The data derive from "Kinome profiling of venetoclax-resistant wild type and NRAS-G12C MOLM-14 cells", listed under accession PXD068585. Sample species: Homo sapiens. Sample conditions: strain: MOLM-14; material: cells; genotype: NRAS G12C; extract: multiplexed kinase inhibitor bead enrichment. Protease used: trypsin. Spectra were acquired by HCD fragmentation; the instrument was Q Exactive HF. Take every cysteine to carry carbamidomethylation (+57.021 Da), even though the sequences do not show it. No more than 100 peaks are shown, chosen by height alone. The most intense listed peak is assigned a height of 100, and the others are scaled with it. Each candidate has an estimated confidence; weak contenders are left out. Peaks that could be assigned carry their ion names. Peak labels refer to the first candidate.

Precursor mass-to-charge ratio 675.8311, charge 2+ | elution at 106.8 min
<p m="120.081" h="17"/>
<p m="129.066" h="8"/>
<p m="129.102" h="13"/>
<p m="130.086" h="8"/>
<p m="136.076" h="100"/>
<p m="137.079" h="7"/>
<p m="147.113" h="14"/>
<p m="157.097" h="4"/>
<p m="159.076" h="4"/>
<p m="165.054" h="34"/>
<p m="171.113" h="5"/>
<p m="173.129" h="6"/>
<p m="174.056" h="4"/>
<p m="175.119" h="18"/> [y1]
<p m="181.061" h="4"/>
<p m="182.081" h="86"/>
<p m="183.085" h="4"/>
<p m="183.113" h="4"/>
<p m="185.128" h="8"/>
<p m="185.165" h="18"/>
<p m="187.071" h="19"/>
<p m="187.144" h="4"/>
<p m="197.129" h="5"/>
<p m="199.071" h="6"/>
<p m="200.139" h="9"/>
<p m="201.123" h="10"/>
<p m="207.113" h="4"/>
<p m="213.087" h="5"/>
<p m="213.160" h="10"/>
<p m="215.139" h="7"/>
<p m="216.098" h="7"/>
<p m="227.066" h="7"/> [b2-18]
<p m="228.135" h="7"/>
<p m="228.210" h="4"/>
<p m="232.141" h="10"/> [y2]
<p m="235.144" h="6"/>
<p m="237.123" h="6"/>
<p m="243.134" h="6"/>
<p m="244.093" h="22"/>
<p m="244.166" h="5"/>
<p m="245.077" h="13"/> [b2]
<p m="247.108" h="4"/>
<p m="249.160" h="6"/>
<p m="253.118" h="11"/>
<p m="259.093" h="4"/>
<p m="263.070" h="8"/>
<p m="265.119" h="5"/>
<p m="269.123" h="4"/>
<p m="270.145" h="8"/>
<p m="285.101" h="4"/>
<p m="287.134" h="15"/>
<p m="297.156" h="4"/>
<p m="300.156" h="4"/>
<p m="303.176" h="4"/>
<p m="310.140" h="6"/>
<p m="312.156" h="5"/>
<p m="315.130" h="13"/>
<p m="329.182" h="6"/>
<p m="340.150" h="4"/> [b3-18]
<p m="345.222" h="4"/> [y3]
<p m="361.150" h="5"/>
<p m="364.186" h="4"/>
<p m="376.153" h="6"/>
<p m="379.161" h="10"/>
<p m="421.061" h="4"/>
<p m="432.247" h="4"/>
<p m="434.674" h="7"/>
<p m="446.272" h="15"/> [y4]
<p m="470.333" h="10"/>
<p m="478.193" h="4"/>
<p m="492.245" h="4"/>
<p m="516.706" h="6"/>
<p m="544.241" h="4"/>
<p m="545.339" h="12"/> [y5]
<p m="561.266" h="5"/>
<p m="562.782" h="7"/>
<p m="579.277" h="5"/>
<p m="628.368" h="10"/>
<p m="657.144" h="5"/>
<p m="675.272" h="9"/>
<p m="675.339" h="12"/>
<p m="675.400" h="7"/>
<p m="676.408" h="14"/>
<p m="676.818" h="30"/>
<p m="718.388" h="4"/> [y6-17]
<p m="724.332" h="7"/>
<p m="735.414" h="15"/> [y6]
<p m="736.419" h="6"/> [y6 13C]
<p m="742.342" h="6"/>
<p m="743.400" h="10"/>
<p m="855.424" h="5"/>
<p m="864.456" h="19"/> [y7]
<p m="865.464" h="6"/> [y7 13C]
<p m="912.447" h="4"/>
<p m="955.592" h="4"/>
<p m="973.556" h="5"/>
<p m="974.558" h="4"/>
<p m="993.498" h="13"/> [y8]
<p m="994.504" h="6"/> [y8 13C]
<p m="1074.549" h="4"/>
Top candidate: EDLEEW(kyn)VTIGR, probability 0.90
Molecular formula: C58H91N15O22; Intensity explained: 15%; Bonds covered: 9 of 10; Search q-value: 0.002; Organism: Homo sapiens; Observed mass: 1349.648 Da; Residues whose order the peaks leave open: E1-D2